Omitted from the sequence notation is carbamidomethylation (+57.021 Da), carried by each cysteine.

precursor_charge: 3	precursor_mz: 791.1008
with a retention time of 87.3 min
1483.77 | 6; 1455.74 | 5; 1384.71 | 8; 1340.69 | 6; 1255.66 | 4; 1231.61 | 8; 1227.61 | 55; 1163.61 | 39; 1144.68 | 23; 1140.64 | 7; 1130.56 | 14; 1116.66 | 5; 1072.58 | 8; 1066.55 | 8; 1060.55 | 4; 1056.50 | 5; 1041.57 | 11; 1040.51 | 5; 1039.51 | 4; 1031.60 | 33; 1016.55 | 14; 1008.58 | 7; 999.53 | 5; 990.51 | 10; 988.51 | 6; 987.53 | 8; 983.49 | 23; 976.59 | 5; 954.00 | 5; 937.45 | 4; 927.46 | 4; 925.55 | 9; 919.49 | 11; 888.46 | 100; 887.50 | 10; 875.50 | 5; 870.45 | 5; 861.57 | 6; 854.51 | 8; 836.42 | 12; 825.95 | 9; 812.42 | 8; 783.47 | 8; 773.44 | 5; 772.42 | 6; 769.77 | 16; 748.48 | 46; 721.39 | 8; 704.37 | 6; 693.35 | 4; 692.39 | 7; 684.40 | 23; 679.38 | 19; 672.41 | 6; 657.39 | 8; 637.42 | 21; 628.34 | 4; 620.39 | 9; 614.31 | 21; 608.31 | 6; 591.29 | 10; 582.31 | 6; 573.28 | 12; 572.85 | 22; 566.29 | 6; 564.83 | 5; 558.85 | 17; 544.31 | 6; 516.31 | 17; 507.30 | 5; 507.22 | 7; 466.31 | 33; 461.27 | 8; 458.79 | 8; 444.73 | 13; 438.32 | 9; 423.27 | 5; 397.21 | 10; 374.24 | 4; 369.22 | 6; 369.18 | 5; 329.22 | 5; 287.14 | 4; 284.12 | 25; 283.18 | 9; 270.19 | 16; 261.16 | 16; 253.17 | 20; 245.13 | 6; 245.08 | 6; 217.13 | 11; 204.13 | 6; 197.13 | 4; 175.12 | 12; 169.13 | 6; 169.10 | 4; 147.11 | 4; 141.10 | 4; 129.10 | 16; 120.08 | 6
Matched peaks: 147.11 [y1 +K]; 204.13 [y2 +G]; 261.16 [y3 +G]; 374.24 [y4 +I]; 461.27 [y5 +S]; 608.31 [y6 +M[+15.9949]]; 721.39 [y7 +L]; 836.42 [y8 +D]; 983.49 [y9 +F]; 1130.56 [y10 +F]; 1227.61 [y11 +P]; 614.31 [y11++]; 1340.69 [y12 +L]; 812.42 [y15++ +PAD]; 270.19 [b2 +LR]; 466.31 [b4 +PV]; 620.39 [b6 +PG]; 748.48 [b7 +K]; 423.27 [b8++ +P]; 458.79 [b9++ +A]; 1031.60 [b10 +D]; 516.31 [b10++]; 1144.68 [b11 +L]; 572.85 [b11++]; 825.95 [b15++]; 999.53 [b18++ +LM[+15.9949]S]; 129.10 [y1-H2O]; 544.31 [y6-CH4SO]; 657.39 [y7-CH4SO]; 704.37 [y7-NH3]; 772.42 [y8-CH4SO]; 919.49 [y9-CH4SO]; 1066.55 [y10-CH4SO]; 1163.61 [y11-CH4SO]; 582.31 [y11-CH4SO++]; 253.17 [b2-NH3]; 175.12 [b3-H2O++]; 507.30 [b10-H2O++]; 438.32 [a4]; 769.77 [precursor-CH4SO+++]; 141.10 [internal-PA-CO]; 169.10 [internal-PA]; 169.13 [internal-PV-CO]; 197.13 [internal-PV]; 217.13 [internal-PF-CO]; 245.13 [internal-PF]; 283.18 [internal-PGK]; 284.12 [internal-PAD]; 397.21 [internal-PADL]; 507.22 [internal-PFFD]; 566.29 [internal-PGKPAD]; 120.08 [Imm-F]
Best candidate: LRPVPGKPADLPFFDLM[+15.9949]SIGGK (confidence 99%)
Elemental formula: C110H175N27O29S
Monoisotopic mass: 2370.2770 Da
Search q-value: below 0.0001
From protein: Protoporphyrinogen oxidase (KIW84_064321, A0A9D5A5Z7)
Neutral mass: 2370.281 Da
Order not shown by the fragments: L1-R2, P3-V4, P5-G6
Probable co-eluting peptide: GTKGDATVLM[+15.9949]PTLM[+15.9949]AAVPAILDR, 3+, precursor 791.76. Ions: 684.40 [y6]; 783.47 [y7]; 854.51 [y8]; 925.55 [y9]; 1072.58 [y10]

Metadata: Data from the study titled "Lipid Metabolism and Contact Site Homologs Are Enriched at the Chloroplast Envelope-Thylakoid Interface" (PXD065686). The sample derives from Lathyrus oleraceus. Pea chloroplasts were lysed, and membranes were separated on discontinuous then continuous sucrose gradients. Fractions were TCA-precipitated, gel-loaded and digested in-gel with trypsin. Peptides were run by nano-LC-MS/MS on a CSH C18 column with an Orbitrap Eclipse and searched with Mascot. Proteolysis: trypsin. The instrument was Orbitrap Eclipse.